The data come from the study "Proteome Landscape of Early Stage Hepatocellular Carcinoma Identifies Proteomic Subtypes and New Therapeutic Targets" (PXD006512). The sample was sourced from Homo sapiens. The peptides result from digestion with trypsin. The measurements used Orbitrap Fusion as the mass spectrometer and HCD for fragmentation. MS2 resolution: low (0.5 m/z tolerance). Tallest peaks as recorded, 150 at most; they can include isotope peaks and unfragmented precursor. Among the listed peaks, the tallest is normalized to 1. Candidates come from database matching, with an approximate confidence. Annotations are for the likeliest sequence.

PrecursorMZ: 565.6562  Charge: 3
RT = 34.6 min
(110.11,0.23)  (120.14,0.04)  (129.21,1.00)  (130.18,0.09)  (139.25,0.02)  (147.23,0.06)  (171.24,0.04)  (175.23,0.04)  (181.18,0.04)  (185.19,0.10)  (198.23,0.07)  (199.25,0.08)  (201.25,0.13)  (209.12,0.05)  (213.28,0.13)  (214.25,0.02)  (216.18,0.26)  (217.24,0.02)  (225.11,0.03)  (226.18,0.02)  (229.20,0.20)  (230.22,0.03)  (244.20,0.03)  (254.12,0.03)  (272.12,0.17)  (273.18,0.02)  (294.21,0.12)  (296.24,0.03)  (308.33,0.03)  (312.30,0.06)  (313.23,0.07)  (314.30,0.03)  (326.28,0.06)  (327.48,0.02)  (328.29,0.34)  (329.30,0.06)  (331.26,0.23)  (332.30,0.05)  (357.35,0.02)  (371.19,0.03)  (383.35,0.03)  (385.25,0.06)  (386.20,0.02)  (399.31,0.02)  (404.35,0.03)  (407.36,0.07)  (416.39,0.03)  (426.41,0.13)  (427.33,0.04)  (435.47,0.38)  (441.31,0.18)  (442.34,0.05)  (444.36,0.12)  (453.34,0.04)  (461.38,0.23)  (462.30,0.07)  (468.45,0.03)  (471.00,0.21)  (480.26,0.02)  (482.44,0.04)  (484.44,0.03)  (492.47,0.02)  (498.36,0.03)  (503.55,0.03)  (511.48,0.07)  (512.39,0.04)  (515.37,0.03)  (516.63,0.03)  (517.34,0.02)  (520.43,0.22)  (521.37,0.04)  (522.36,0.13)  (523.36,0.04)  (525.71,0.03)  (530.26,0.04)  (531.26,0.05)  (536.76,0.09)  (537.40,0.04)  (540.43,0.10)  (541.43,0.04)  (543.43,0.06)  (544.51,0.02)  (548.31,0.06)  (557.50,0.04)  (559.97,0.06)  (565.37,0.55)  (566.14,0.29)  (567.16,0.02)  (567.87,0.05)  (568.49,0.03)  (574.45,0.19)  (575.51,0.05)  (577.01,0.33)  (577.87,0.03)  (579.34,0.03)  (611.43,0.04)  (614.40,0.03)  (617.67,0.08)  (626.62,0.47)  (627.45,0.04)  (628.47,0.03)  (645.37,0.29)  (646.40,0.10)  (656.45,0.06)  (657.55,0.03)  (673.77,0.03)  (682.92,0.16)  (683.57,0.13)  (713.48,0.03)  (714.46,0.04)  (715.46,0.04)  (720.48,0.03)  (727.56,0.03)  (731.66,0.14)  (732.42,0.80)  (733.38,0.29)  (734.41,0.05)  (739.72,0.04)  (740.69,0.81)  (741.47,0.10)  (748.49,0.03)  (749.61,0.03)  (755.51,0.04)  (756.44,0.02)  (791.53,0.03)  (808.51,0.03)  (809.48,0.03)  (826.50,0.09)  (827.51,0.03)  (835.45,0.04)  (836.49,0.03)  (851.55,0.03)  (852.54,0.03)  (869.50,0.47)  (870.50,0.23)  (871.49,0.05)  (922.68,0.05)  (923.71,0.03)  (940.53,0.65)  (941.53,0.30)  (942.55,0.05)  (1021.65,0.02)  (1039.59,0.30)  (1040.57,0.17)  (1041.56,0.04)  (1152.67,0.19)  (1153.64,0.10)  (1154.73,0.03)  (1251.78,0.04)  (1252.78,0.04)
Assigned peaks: y1 +R = 175.23; y3 +TQ = 404.35; y4 +G = 461.38; y5 +L = 574.45; y6 +A = 645.37; y7 +S = 732.42; y8 +H = 869.50; y8(2+) = 435.47; y9 +A = 940.53; y9(2+) = 471.00; y10 +V = 1039.59; y10(2+) = 520.43; y11 +L = 1152.67; y11(2+) = 577.01; y12 +V = 1251.78; y12(2+) = 626.62; y13(2+) +I = 682.92; y14(2+) +D = 740.69; y15(3+) +K = 536.76; b2 +SK = 216.18; b3 +D = 331.26; b4 +I = 444.36; b5 +V = 543.43; b5(2+) = 272.12; b6 +L = 656.45; b7 +V = 755.51; b8 +A = 826.50; y7-H2O = 714.46; y14-H2O(2+) = 731.66; b3-H2O = 313.23; y8-H2O(2+) or b4-H2O = 426.41; immonium H = 110.11; y4 13C = 462.30; b5 13C = 544.51; y5 13C = 575.51; b6 13C = 657.55; y7 13C = 733.38; b7 13C = 756.44; b8 13C = 827.51; y8 13C = 870.50; y9 13C = 941.53; y10 13C = 1040.57; y11 13C = 1153.64
Likeliest peptide: SKDIVLVAHSALGTQR
Probability: 0.99
Modifications: none
Mass error: -0.4 ppm
Bonds covered: 14 of 15
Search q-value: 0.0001
From protein: Aldo-keto reductase family 1 member C4 (AKR1C4, P17516)
Protein positions: 208-223
Measured neutral mass: 1693.947 Da